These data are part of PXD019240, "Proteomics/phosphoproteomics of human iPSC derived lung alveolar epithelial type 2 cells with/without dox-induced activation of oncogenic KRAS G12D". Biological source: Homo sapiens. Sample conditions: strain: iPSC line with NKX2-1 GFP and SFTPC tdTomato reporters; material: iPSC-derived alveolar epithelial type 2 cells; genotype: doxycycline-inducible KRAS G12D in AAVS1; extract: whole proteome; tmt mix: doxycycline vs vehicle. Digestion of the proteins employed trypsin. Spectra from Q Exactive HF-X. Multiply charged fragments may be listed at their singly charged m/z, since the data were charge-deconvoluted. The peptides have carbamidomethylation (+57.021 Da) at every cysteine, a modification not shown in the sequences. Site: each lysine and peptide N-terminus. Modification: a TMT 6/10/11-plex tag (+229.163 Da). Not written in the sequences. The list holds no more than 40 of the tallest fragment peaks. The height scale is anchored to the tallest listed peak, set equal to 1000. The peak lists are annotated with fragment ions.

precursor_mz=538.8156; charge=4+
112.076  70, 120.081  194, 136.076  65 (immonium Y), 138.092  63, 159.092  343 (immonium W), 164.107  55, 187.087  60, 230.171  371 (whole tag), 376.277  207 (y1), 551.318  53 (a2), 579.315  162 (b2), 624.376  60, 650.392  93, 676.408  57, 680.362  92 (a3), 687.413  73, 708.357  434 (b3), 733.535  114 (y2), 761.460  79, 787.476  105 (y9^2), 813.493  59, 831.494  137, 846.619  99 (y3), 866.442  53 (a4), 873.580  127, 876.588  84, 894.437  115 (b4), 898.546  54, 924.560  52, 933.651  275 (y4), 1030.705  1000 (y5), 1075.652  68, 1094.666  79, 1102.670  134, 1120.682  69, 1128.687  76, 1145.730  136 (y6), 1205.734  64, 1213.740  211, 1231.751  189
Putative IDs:
1. WYEWLDPSIKK (prob. 0.99)
Modifications: only the fixed ones
Share of listed intensity explained: 62%
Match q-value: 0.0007
Precursor neutral mass: 2151.233 Da